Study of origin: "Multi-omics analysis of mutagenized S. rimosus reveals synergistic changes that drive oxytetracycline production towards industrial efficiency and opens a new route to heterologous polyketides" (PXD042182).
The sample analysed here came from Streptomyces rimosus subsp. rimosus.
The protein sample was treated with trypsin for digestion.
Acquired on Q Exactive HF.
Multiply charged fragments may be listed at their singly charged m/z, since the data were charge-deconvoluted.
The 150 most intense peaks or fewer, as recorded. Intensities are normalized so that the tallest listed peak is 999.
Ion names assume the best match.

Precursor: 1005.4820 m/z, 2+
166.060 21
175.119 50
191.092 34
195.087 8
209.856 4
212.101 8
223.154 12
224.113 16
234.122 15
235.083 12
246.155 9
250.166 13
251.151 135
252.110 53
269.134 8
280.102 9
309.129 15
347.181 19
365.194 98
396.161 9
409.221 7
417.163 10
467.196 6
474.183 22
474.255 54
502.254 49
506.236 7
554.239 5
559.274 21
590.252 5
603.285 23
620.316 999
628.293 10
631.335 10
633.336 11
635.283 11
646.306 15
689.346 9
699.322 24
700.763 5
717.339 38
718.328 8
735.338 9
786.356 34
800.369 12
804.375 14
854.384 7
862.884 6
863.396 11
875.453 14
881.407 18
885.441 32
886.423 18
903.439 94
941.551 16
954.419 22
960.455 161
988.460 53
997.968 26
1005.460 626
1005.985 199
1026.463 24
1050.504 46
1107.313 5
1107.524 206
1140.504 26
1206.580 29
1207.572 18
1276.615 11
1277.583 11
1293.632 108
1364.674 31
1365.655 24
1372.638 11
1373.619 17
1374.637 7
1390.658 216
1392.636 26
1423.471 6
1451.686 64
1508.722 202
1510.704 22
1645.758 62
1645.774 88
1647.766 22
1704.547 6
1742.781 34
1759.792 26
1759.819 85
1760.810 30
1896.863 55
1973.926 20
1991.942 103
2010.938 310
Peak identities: y5 = 620.316; b14 = 1390.658; b11 = 1107.524; y15 = 1508.722; y9 = 960.455; b2 = 251.151; y12 = 1293.632; b3 = 365.194; b9 = 903.439; y16 = 1645.774; y17 = 1759.819; y14 = 1451.686; y18 = 1896.863; a4 = 474.255; internal-HN = 252.110; y1 = 175.119; b4 = 502.254; b10 = 1050.504; b7 = 717.339; b8-H2O = 786.356; y17-NH3 = 1742.781; b9-H2O = 885.441; y13 = 1364.674; y17 M+1 = 1760.810; y11 = 1206.580; b7-H2O = 699.322; y5-NH3 = 603.285; b5 = 559.274; b3-H2O = 347.181; b9-NH3 = 886.423; b14-NH3 = 1373.619; internal-HN-CO = 224.113; internal-NHG = 309.129; b6 = 646.306; a9 = 875.453; b8 = 804.375; a2 = 223.154; y12-NH3 = 1276.615; b14-H2O = 1372.638; b6-H2O = 628.293; internal-NHGS = 396.161; a7 = 689.346; y2 = 246.155; y6 = 735.338; internal-HG = 195.087; y6-NH3 = 718.328; y3 = 409.221; y4-NH3 = 506.236
Assignment: LHNHGSASVFGPADPNYAR (near certain, 99%)
Modified residues: none
Molecular formula: C88H128N28O27
Explained intensity: 63%
Protein match: DUF2264 domain-containing protein (SRIMR7_22635, A0ABY3Z3V7)
Taxon: Streptomyces rimosus
Observed mass: 2008.949 Da
Stretches of unproven order: P12-A13, P15-N16